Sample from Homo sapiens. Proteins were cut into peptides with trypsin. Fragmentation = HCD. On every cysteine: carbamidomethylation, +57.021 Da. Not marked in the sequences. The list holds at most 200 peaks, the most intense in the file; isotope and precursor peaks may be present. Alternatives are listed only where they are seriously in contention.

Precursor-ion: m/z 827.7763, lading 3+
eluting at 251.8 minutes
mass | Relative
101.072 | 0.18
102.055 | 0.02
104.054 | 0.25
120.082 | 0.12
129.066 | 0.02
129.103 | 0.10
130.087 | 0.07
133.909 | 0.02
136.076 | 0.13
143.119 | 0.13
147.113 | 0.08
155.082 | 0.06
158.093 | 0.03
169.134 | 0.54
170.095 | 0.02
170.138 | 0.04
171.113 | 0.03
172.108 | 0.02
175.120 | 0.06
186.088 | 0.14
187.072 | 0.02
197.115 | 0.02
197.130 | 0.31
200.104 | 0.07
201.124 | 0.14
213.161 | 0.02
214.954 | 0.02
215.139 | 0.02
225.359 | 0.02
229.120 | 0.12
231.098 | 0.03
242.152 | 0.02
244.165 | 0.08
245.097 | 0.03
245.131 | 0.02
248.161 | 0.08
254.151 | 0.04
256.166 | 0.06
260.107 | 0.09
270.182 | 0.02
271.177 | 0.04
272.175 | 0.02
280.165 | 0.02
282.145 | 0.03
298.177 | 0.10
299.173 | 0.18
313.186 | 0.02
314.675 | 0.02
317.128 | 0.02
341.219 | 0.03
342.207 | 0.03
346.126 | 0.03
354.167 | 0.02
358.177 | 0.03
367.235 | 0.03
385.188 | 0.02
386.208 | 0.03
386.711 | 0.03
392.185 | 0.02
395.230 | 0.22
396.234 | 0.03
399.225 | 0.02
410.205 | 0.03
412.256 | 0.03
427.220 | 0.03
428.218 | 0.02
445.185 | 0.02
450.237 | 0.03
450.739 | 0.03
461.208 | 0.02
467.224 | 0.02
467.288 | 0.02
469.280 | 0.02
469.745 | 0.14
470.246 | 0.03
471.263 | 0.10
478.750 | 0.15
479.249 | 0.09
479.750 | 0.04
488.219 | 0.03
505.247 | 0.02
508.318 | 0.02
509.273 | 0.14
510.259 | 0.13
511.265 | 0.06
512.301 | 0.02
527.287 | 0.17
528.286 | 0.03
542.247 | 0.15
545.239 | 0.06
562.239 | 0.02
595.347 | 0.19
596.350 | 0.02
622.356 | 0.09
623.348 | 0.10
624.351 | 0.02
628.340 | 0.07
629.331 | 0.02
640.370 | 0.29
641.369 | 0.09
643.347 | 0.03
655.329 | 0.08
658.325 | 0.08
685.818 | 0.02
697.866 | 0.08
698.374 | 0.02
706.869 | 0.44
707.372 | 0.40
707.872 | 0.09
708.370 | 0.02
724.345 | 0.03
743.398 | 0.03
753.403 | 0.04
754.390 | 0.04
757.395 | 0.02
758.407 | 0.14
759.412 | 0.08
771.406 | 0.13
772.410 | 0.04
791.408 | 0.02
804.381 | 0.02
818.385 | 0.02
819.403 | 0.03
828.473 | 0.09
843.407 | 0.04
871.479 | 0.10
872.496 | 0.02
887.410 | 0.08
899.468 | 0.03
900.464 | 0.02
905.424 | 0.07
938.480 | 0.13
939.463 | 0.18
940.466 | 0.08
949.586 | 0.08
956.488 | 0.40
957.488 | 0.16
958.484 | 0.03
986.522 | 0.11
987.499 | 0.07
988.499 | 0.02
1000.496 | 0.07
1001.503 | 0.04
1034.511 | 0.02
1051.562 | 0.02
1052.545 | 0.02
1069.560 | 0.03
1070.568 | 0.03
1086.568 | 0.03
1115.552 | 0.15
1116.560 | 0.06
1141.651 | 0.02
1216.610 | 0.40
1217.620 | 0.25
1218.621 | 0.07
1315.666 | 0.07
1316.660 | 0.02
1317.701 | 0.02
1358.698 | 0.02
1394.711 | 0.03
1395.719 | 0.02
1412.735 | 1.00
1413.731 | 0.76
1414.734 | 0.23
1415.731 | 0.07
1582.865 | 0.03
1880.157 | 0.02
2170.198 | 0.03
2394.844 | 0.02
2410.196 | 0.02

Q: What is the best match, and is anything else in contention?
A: QAVIDLMQGIPVTEDLYSIFTK
Estimated probability: 99%
Other possibilities: n/a

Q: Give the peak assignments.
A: y1+ = 147.113, y2+ = 248.161, y3+ = 395.230, y4+ = 508.318, y5+ = 595.347, y5++ = 298.177, y6+ = 758.407, y8+ = 986.522, y9+ = 1115.552, y10+ = 1216.610, y11+ = 1315.666, y12+ = 1412.735, y12++ = 706.869, b2+ = 200.104, b3+ = 299.173, b4+ = 412.256, b5+ = 527.287, b6+ = 640.370, b7+ = 771.406, b8+ = 899.468, b9+ = 956.488, b10+ = 1069.560, y1-H2O+ = 129.103, y1-NH3+ = 130.087, y12-H2O+ = 1394.711, y12-H2O++ = 697.866, b3-NH3+ = 282.145, b5-H2O+ = 509.273, b5-NH3+ = 510.259, b6-H2O+ = 622.356, b6-NH3+ = 623.348, b7-H2O+ = 753.403, b7-NH3+ = 754.390, b9-H2O+ = 938.480, b9-NH3+ = 939.463, b10-H2O+ = 1051.562, b10-NH3+ = 1052.545, a1+ = 101.072, a2+ = 172.108, a3+ = 271.177, internal-AV-CO = 143.119, internal-QG-CO = 158.093, internal-PV-CO = 169.134, internal-AV = 171.113, internal-QG = 186.088, internal-PV = 197.130, internal-VT = 201.124, internal-VI = 213.161, internal-ID = 229.120, internal-TE = 231.098, internal-LM = 245.131, internal-MQ = 260.107, internal-MQG = 317.128, internal-TED = 346.126, internal-GIPV = 367.235, internal-DLY = 392.185, internal-AVID = 399.225, internal-PVTE = 427.220, internal-DLMQ = 488.219, internal-PVTED = 542.247, internal-PVTEDL = 655.329, immonium E = 102.055, immonium M = 104.054, immonium F = 120.082, immonium Y = 136.076, internal-PV-CO M+1 = 170.138, y3+ M+1 = 396.234, b5-NH3+ M+1 = 511.265, b5+ M+1 = 528.286, y5+ M+1 = 596.350, b6-NH3+ M+1 = 624.351, b6+ M+1 = 641.369, y12-H2O++ M+1 = 698.374, y12++ M+1 = 707.372, y12++ M+2 = 707.872, y12++ M+3 = 708.370, y6+ M+1 = 759.412, b7+ M+1 = 772.410, b8+ M+1 = 900.464, b9-NH3+ M+1 = 940.466, b9+ M+1 = 957.488, b9+ M+2 = 958.484, b10+ M+1 = 1070.568, y9+ M+1 = 1116.560, y10+ M+1 = 1217.620, y10+ M+2 = 1218.621, y11+ M+1 = 1316.660, y12-H2O+ M+1 = 1395.719, y12+ M+1 = 1413.731, y12+ M+2 = 1414.734, y12+ M+3 = 1415.731

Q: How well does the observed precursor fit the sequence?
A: Theoretical m/z = 827.7697, thus error = +8.0 ppm.

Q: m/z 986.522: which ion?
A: The identity of the m/z 986.522 peak is y8+: the last 8 residues (DLYSIFTK), charge 1+.

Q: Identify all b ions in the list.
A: b2, b3, b4, b5, b6, b7, b8, b9 and b10.

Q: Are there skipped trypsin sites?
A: The peptide contains none.